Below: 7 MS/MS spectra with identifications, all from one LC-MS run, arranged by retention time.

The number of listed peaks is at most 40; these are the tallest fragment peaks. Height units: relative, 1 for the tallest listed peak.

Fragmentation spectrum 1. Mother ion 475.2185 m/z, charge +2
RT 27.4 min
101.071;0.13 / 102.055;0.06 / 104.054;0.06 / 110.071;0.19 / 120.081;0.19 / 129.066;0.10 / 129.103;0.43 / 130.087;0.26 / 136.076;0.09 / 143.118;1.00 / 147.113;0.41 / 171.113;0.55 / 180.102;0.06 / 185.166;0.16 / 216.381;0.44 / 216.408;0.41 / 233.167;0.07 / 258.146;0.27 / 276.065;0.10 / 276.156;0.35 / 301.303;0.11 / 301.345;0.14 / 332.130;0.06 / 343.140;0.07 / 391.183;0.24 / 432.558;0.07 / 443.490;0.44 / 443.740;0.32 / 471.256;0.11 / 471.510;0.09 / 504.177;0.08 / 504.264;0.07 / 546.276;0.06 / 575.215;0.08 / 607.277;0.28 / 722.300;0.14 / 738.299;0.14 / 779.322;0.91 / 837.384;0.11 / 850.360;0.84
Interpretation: VAGDCLDEK [secure]
PTMs: none
Molecular formula: C38H64N10O16S
Precursor error: +0.2 ppm
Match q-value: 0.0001
Protein match: Leucine-rich repeat-containing protein 59 (Lrrc59, Q922Q8)
Position in protein: 127-135
Assigned peaks: [(101.071, "internal-AG-CO"), (102.055, "Imm-E"), (129.066, "internal-AG"), (129.103, "y1-H2O"), (130.087, "y1-NH3"), (143.118, "a2"), (147.113, "y1"), (171.113, "b2"), (258.146, "y2-H2O"), (276.065, "internal-GDC"), (276.156, "y2"), (332.130, "internal-DCL"), (391.183, "y3"), (504.264, "y4"), (607.277, "y5"), (722.300, "y6"), (779.322, "y7"), (850.360, "y8")]

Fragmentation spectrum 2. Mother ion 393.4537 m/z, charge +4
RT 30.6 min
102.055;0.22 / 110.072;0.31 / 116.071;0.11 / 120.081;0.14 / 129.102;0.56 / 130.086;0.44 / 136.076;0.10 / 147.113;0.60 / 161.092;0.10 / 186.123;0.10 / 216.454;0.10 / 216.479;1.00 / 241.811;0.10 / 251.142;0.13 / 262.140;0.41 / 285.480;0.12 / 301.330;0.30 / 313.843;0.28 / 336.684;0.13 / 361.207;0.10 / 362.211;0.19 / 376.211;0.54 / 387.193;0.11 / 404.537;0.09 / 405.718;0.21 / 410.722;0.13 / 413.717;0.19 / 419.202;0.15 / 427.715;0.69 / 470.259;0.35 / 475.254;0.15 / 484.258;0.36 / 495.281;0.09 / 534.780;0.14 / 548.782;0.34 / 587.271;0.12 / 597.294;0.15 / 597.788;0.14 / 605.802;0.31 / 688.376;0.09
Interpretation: GRMRIHCLENVDK [secure]
PTMs: none
Molecular formula: C64H111N23O19S2
Precursor error: -0.7 ppm
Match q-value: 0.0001
Assigned peaks: [(102.055, "Imm-E"), (110.072, "Imm-H"), (129.102, "y1-H2O"), (130.086, "y1-NH3"), (147.113, "y1"), (251.142, "b4++"), (262.140, "y2"), (285.480, "b7+++"), (361.207, "y3"), (376.211, "b6++"), (419.202, "b7-NH3++"), (427.715, "b7++"), (475.254, "y4"), (484.258, "b8++"), (548.782, "b9++"), (587.271, "y5-NH3"), (597.294, "b10-NH3++"), (605.802, "b10++")]

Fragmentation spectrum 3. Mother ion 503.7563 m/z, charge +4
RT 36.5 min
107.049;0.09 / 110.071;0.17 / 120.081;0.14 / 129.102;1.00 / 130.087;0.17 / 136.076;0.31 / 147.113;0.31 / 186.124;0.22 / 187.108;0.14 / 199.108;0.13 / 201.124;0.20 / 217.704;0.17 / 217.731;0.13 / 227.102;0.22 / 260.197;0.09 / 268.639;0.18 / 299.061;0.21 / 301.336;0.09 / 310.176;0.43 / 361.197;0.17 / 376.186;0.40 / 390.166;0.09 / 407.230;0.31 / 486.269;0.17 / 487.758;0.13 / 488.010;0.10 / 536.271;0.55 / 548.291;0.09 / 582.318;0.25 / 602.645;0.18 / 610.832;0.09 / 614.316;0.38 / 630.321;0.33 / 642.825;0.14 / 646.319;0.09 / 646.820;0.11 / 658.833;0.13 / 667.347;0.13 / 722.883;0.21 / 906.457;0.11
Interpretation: TRIQNM[Oxidation]RM[Oxidation]IDGKPEYK [probable]
PTMs: oxidation on M6 and oxidation on M8
Molecular formula: C84H142N26O27S2
Precursor error: -0.9 ppm
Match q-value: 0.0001
Protein match: Mitochondrial 2-oxoglutarate/malate carrier protein (Slc25a11, Q9CR62)
Position in protein: 245-260
Assigned peaks: [(129.102, "y1-H2O"), (130.087, "y1-NH3"), (136.076, "Imm-Y"), (147.113, "y1"), (186.124, "b3++"), (268.639, "y4++"), (310.176, "y2"), (361.197, "y6++"), (390.166, "internal-PEY"), (487.758, "prec-CH4SO++++"), (488.010, "prec-CH4SO++++ isotope"), (536.271, "y4"), (646.319, "b10++"), (646.820, "b10++ isotope")]

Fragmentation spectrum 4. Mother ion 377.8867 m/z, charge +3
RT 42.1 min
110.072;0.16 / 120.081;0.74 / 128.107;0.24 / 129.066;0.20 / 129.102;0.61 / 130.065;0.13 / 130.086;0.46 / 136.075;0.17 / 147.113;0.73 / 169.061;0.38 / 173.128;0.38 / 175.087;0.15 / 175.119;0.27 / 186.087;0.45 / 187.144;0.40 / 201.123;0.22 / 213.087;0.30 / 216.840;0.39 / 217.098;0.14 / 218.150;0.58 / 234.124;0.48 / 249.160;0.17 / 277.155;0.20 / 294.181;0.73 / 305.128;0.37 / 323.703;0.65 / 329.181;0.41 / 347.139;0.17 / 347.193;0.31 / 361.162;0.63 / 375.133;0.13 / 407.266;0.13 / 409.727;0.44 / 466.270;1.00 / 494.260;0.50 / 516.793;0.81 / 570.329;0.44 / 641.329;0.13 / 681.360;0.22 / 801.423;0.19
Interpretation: VTLGDTLTRR [probable]
PTMs: none
Molecular formula: C47H86N16O16
Precursor error: -2.2 ppm
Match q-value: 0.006
Protein match: Apoptotic chromatin condensation inducer in the nucleus (Acin1, Q9JIX8)
Position in protein: 970-979
Assigned peaks: [(173.128, "a2"), (175.119, "y1"), (201.123, "b2"), (323.703, "y5++"), (409.727, "y7++"), (466.270, "y8++"), (516.793, "y9++")]

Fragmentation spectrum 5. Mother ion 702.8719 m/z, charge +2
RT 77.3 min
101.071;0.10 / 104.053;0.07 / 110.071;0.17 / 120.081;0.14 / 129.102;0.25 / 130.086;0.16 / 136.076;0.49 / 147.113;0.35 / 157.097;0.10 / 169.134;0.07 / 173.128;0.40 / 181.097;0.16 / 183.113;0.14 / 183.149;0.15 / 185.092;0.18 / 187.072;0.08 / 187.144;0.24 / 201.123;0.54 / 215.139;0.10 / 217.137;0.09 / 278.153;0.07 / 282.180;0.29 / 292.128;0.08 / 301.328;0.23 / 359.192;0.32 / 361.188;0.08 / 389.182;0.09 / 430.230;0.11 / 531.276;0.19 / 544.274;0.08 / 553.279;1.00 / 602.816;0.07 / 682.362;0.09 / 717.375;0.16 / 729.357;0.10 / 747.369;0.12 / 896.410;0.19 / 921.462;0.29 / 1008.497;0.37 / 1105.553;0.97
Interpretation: LSVPSGFSVTAPDK [secure]
PTMs: none
Molecular formula: C63H101N15O21
Precursor error: -0.3 ppm
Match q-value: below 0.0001
Protein match: Anion exchange protein 2 (Slc4a2, P13808)
Position in protein: 958-971
Assigned peaks: [(120.081, "Imm-F"), (129.102, "y1-H2O"), (130.086, "y1-NH3"), (147.113, "y1"), (157.097, "internal-PS-CO"), (173.128, "a2"), (183.113, "b2-H2O"), (185.092, "internal-PS"), (201.123, "b2"), (282.180, "b3-H2O"), (292.128, "internal-SGF"), (359.192, "y3"), (389.182, "internal-PSGF"), (430.230, "y4"), (531.276, "y5"), (544.274, "y11-H2O++"), (553.279, "y11++"), (602.816, "y12++"), (717.375, "y7"), (921.462, "y9"), (1008.497, "y10"), (1105.553, "y11")]

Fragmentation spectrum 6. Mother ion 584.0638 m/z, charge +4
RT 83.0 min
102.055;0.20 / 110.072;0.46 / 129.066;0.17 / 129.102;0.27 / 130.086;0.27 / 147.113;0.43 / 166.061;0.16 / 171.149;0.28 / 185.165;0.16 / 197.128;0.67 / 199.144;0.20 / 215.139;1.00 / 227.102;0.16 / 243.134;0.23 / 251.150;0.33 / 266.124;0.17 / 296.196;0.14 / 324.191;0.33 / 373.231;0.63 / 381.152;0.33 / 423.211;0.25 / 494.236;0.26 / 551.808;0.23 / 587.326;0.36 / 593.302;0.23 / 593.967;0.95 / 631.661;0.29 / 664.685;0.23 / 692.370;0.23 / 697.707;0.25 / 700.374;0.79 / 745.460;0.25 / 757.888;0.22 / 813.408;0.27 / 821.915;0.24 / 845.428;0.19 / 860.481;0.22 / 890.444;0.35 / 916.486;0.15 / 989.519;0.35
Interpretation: EIVVIHQDPEALEDIRSLEK [secure]
PTMs: none
Molecular formula: C102H169N27O35
Precursor error: -0.6 ppm
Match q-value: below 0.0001
Protein match: Isoleucine--tRNA ligase, cytoplasmic (Iars1, Q8BU30)
Position in protein: 849-868
Assigned peaks: [(102.055, "a1"), (110.072, "Imm-H"), (129.102, "y1-H2O"), (130.086, "y1-NH3"), (147.113, "y1"), (171.149, "internal-VV-CO"), (199.144, "internal-VV"), (215.139, "a2"), (227.102, "internal-PE"), (243.134, "b2"), (251.150, "internal-IH"), (266.124, "internal-HQ"), (324.191, "b3-H2O"), (373.231, "y6++"), (381.152, "internal-HQD"), (494.236, "internal-IHQD"), (551.808, "y9++"), (587.326, "y10++"), (593.967, "y15+++"), (631.661, "y16+++"), (664.685, "y17+++"), (697.707, "y18+++"), (700.374, "y12++"), (745.460, "y6"), (757.888, "y13++"), (813.408, "y14-NH3++"), (821.915, "y14++"), (860.481, "y7"), (890.444, "y15++"), (916.486, "b8-H2O"), (989.519, "y8")]

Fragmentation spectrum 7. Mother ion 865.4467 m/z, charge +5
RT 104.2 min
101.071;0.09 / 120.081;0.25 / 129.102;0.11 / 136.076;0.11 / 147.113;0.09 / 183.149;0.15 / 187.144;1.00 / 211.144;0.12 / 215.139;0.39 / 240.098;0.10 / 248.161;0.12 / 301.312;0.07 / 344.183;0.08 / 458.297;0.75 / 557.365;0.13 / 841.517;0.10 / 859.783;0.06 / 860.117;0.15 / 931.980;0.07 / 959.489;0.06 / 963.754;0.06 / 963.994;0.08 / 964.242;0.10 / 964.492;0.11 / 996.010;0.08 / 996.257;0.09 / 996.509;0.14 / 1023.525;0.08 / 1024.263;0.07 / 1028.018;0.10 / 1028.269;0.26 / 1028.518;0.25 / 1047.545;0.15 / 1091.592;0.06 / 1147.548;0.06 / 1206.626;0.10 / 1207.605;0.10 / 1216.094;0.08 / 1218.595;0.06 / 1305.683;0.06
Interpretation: TLEQQENFSEVARSRDVEVLEGKPIYVDCFGNLVPLTK [probable]
PTMs: none
Molecular formula: C191H304N50O62S
Precursor error: +1.8 ppm
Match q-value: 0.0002
Protein match: Ankyrin-2 (Ank2, Q8C8R3)
Position in protein: 1324-1361
Assigned peaks: [(101.071, "Imm-Q"), (120.081, "Imm-F"), (129.102, "y1-H2O"), (136.076, "Imm-Y"), (147.113, "y1"), (183.149, "internal-PI-CO"), (187.144, "a2"), (211.144, "internal-PI"), (215.139, "b2"), (248.161, "y2"), (344.183, "b3"), (458.297, "y4"), (557.365, "y5"), (841.517, "y8"), (1091.592, "y10"), (1206.626, "y11"), (1218.595, "b32+++"), (1305.683, "y12")]

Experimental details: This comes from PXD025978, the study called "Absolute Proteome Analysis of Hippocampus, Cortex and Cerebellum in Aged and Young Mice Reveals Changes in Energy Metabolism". The sample is from Mus musculus. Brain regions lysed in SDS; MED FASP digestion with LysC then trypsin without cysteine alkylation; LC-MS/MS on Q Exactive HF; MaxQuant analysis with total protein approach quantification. Experimental condition: strain: C57BL/10J; extract: SDS lysate, MED FASP LysC and trypsin digest. The digesting enzyme was trypsin. MS instrument: Q Exactive HF | fragmentation: HCD.